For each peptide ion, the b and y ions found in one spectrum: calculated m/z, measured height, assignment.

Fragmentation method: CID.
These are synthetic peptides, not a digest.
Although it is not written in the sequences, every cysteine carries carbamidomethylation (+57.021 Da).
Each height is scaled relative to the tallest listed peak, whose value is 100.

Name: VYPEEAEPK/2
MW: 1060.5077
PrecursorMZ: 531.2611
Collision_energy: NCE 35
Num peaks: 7
244.166 2 y2
263.139 20 b2
400.195 100 y7^2
481.727 3 y8^2
689.314 1 b6
799.383 79 y7
818.357 2 b7

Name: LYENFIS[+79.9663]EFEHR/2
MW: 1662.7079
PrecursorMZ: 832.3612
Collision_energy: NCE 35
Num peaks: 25
277.155 16 b2
312.178 24 y2
406.197 14 b3
441.220 27 y3
442.669 8 y6^2
499.211 14 y7^2
520.240 22 b4
572.745 32 y8^2
588.289 37 y4
629.766 26 y9^2
667.309 82 b5
717.331 60 y5
745.305 32 b11^2
775.819 100 y11^2
780.393 16 b6
884.330 62 y6
947.391 5 b7
997.414 16 y7
1076.434 11 b8
1144.482 27 y8
1223.502 9 b9
1258.525 18 y9
1352.545 8 b10
1387.568 3 y10
1489.604 10 b11

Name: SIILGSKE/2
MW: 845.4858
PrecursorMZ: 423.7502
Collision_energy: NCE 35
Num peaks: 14
148.060 14 y1
201.123 49 b2
276.155 12 y2
314.207 66 b3
323.692 21 y6^2
350.224 5 b7^2
363.187 7 y3
380.234 1 y7^2
427.292 2 b4
484.313 5 b5
533.293 59 y5
571.345 6 b6
646.377 100 y6
699.440 33 b7

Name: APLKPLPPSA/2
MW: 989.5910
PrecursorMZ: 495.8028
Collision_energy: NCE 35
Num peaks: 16
169.097 8 b2
177.087 1 y2
274.140 23 y3
282.181 12 b3
359.237 14 b7^2
371.193 100 y4
407.763 44 b8^2
410.276 19 b4
411.758 5 y8^2
451.279 56 b9^2
460.284 46 y9^2
581.329 21 y6
620.413 82 b6
709.424 20 y7
717.466 31 b7
822.508 20 y8